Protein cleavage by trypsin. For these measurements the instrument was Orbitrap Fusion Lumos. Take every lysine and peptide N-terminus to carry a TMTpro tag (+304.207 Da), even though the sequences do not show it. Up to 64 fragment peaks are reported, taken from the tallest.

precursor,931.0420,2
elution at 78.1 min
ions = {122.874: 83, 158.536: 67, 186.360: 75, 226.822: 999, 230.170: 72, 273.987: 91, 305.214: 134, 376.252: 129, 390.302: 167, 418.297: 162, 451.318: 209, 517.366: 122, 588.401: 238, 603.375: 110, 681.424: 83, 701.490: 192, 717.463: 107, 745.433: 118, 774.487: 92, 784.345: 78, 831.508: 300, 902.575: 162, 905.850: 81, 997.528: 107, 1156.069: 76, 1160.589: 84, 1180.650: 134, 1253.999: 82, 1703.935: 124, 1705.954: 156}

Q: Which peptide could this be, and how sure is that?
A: IVAIYSNDMVK
Reliability: very strong

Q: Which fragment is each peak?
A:
y1: 451.318
y3: 681.424
y6: 997.528
y7: 1160.589
b1: 418.297
b2: 517.366
b3: 588.401
b4: 701.490
b8: 1180.650
a1: 390.302
intact tag: 305.214

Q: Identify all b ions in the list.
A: b1, b2, b3, b4 and b8.

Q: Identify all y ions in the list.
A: y1, y3, y6 and y7.

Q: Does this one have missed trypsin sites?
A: Missed cleavages: none.